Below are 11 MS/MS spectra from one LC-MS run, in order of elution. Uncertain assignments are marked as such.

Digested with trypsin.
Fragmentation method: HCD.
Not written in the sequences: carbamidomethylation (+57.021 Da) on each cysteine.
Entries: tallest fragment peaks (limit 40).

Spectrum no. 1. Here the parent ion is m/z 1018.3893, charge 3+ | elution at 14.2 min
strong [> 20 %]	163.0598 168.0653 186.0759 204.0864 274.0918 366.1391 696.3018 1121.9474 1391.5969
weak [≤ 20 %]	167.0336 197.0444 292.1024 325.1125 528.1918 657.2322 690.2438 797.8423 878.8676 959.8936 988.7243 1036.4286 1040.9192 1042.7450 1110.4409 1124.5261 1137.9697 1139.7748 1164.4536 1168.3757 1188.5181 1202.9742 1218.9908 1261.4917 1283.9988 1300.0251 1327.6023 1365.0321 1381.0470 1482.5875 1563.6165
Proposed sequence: unidentified

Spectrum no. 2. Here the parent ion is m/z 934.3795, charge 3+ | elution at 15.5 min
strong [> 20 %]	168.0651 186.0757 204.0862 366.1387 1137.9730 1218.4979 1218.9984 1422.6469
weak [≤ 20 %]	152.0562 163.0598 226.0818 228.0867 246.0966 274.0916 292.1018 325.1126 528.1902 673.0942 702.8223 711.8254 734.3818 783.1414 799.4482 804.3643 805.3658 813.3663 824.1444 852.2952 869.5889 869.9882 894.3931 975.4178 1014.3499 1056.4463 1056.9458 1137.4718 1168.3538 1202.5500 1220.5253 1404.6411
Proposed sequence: not identified

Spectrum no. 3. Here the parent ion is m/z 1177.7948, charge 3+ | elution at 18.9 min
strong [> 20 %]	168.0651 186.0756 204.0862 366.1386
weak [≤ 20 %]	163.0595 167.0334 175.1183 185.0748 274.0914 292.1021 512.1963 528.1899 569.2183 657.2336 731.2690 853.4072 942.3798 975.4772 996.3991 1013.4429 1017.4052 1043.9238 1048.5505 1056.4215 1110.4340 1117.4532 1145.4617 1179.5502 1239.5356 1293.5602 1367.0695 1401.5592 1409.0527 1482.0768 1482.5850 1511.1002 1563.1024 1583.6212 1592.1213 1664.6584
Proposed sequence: GPNCSEPECPGNCHLR with an N-glycan of about 1648 Da, composition not settled
Conf.: probable
Other possibilities: none
Fragment assignments: y1 = 175.12 | y7 = 853.41 | y8 = 1013.44 | y10 = 1239.54 | y8-NH3 = 996.40 | ox HexNAc-2H2O = 168.07 | ox HexNAc-H2O = 186.08 | ox HexNAc = 204.09 | ox HexHexNAc = 366.14 | ox HexHexNAcFuc = 512.20 | ox Hex2HexNAc = 528.19 | Y0++ = 942.38 | Y1++ = 1043.92 | Y2++ = 1145.46

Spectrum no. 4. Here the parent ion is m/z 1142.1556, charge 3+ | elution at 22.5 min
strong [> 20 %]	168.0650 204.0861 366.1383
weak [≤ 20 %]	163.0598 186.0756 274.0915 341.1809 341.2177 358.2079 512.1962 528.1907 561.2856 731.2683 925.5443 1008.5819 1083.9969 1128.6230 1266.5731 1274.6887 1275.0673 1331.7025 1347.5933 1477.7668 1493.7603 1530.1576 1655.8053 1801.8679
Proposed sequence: LLNINPN(+2498.90)K
Conf.: probable
Other possibilities: none
Theoretical neutral mass: 3423.4432 Da
Error: +0.5 ppm
Explained intensity: 92%
Bonds covered: 2 of 7
Fragment assignments: y3 = 358.21 | b3 = 341.22 | y3-NH3 = 341.18 | ox HexNAc-2H2O = 168.07 | ox HexNAc-H2O = 186.08 | ox HexNAc = 204.09 | ox HexHexNAc = 366.14 | ox HexHexNAcFuc = 512.20 | ox Hex2HexNAc = 528.19 | Y0 = 925.54 | Y1 = 1128.62 | Y1+Fuc = 1274.69 | Y2 = 1331.70 | Y2+Fuc = 1477.77 | Y3 = 1493.76 | Y4 = 1655.81

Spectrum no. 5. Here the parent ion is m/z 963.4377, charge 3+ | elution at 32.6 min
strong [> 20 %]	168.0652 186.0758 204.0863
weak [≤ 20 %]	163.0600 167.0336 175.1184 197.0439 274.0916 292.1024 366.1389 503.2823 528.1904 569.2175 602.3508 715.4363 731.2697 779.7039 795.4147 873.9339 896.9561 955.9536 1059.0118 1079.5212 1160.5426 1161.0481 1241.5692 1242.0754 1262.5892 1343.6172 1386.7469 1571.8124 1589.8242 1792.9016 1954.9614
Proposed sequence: EVNDTLLVNELK carrying about 1502 Da of N-glycan of unsettled composition
Conf.: probable
Other possibilities: none
Fragment assignments: y4 = 503.28 | y5 = 602.35 | y6 = 715.44 | ox HexNAc-2H2O = 168.07 | ox HexNAc-H2O = 186.08 | ox HexNAc = 204.09 | ox HexHexNAc = 366.14 | ox Hex2HexNAc = 528.19 | Y1++ = 795.41 | Y2++ = 896.96 | Y4++ = 1059.01 | Y0 = 1386.75 | Y1 = 1589.82 | Y2 = 1792.90 | Y3 = 1954.96

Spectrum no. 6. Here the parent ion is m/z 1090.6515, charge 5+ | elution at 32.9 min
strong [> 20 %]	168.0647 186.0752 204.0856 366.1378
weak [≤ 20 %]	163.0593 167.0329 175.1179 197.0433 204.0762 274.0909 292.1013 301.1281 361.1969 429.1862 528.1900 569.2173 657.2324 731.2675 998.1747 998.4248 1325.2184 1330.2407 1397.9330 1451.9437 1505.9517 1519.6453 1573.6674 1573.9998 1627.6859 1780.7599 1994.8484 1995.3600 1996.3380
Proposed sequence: none found

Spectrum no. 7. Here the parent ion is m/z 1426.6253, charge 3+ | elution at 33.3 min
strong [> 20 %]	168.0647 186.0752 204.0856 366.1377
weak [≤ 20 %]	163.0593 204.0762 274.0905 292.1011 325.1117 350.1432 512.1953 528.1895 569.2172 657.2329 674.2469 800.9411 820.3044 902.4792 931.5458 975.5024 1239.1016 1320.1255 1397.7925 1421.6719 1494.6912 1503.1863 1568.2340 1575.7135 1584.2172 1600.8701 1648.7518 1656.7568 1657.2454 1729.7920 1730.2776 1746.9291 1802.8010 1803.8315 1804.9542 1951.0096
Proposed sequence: no confident match

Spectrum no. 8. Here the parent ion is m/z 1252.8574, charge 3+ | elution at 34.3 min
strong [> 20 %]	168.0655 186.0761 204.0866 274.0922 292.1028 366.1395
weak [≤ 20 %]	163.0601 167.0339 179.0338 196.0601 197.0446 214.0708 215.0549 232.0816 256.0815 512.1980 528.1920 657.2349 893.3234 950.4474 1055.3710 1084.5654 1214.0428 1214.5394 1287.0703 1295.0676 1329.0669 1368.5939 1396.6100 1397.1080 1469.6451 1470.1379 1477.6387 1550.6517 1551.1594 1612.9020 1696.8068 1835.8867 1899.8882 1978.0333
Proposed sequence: no confident match

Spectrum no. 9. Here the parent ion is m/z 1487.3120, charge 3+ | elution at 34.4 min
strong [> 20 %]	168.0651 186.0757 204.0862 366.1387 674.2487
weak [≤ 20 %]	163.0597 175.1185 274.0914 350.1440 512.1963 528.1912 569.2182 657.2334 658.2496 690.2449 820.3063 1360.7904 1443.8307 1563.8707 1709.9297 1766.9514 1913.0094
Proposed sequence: no confident match

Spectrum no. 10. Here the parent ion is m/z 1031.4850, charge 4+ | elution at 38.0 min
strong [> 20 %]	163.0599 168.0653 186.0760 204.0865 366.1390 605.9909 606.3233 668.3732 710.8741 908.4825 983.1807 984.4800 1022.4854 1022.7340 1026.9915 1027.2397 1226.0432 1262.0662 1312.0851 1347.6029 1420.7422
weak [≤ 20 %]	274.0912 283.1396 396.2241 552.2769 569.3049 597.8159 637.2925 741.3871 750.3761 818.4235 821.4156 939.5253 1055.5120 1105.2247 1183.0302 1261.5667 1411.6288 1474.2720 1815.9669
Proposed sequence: unidentified

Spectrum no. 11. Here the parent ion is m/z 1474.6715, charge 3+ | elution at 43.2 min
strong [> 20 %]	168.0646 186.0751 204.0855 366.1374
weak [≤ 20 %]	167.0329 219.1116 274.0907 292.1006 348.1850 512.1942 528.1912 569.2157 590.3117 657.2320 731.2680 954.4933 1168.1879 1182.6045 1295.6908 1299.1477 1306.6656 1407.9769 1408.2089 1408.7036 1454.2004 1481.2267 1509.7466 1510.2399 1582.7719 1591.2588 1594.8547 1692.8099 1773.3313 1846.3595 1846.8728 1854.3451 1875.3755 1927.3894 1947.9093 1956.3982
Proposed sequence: AFENVTDLQWLILDHNLLENSK carrying about 1810 Da of N-glycan of unsettled composition
Conf.: probable
Other possibilities: none
Fragment assignments: y3 = 348.19 | y5 = 590.31 | y8 = 954.49 | y10 = 1182.60 | y11 = 1295.69 | y13 = 1594.85 | b2 = 219.11 | ox HexNAc-2H2O = 168.06 | ox HexNAc-H2O = 186.08 | ox HexNAc = 204.09 | ox HexHexNAc = 366.14 | ox HexHexNAcFuc = 512.19 | ox Hex2HexNAc = 528.19 | Y0++ = 1306.67 | Y1++ = 1408.21 | Y1+Fuc++ = 1481.23 | Y2++ = 1509.75 | Y2+Fuc++ = 1582.77 | Y1++ M+1 = 1408.70